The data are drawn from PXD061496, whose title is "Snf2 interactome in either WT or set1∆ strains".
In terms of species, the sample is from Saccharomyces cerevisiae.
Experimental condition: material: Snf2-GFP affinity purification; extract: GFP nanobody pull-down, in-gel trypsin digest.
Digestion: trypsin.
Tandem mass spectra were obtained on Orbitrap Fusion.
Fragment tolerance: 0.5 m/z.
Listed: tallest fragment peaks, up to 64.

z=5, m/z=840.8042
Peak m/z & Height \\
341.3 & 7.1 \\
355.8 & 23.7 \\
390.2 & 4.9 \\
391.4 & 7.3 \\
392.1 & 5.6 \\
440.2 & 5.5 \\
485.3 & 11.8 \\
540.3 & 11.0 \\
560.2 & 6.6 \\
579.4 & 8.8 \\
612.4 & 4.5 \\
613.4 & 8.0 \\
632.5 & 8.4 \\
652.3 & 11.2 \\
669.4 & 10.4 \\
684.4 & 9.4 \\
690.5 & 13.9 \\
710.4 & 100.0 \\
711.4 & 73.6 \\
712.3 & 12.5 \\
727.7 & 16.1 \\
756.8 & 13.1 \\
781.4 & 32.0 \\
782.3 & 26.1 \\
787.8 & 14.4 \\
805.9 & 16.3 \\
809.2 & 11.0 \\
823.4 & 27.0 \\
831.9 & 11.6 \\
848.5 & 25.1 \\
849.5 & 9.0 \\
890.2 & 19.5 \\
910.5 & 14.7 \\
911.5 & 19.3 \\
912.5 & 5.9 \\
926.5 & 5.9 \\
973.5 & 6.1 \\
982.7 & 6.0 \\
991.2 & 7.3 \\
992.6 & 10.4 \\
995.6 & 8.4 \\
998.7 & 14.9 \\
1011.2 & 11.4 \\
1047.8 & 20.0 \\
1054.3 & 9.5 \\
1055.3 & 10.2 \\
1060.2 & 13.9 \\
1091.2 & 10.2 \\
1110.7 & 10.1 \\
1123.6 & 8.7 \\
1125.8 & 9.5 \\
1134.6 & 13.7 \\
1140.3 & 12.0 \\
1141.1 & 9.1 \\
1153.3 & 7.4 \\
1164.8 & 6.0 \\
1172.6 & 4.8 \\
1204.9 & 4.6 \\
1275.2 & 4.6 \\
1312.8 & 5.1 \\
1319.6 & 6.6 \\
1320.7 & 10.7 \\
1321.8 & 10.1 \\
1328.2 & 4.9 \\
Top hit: N[Deamidated]PFNKPNIETGENHN[Deamidated]GQSISNENDVKPISIEAPQFYR, unlikely / NPFN[Deamidated]KPNIETGENHN[Deamidated]GQSISNENDVKPISIEAPQFYR, unlikely / NPFNKPN[Deamidated]IETGENHN[Deamidated]GQSISNENDVKPISIEAPQFYR, unlikely
The peaks do not settle the modification site.
Measured neutral mass: 4198.985 Da
Ions assigned under the best match:
485.3  y3
613.4  y4
710.4  y5
355.8  y5^2
781.4  y6
391.4  y6^2
910.5  y7
612.4  y10^2
1320.7  y11
1054.3  y18^2
926.5  b8
991.2  b18^2
1047.8  b19^2
1091.2  b20^2
1060.2  b29^3
1110.7  y9 or y19^2
1321.8  y11 isotope